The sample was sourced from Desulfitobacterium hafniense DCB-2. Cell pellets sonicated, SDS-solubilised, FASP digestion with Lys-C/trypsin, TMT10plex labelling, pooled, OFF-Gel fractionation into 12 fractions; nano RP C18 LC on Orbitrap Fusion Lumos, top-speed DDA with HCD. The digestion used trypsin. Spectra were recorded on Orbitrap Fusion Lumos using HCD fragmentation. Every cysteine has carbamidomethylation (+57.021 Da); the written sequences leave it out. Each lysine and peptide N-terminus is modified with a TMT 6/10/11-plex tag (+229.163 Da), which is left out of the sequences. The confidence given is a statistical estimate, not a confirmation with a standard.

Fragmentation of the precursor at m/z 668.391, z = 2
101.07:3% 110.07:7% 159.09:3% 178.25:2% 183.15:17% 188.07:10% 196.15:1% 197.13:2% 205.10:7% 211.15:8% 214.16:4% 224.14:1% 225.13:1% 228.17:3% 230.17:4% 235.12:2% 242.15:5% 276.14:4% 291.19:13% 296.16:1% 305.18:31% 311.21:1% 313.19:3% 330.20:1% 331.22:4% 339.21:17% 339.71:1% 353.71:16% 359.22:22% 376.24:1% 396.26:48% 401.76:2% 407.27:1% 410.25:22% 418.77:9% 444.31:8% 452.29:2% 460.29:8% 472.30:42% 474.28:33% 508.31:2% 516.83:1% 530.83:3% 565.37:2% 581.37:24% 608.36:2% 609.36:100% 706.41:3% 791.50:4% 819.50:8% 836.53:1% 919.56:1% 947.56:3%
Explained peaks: 609.36 b3 | 472.30 b2 | 474.28 b6++ | 581.37 a3 | 410.25 b5++ | 359.22 b1 | 183.15 PL-CO internal | 339.21 PLQ internal | 353.71 b4++ | 211.15 PL internal | 444.31 a2 | 819.50 b5 | 110.07 imm(H) | 205.10 y1 | 242.15 LQ internal | 791.50 a5 | 230.17 intact tag | 331.22 a1 | 276.14 y2 | 214.16 LQ-CO internal | 706.41 b4 | 947.56 b6 | 530.83 b7++ | 101.07 imm(Q) | 159.09 imm(W) | 313.19 QLA internal | 452.29 PLQL internal | 235.12 HP internal | 919.56 a6
Likeliest peptide: ELHPLQLAW
How sure: very strong
Lower-ranked matches: none close
Modified residues: only the fixed ones | Elemental formula: C61[13C]4H99N14[15N]O15 | Matched intensity: 72% | Bond coverage: 8 of 8 | Protein match: Aldehyde oxidase and xanthine dehydrogenase molybdopterin binding (Dhaf_3146, B8G1B6) | Residues: 84-92 | Peptide ends: one end was not made by the enzyme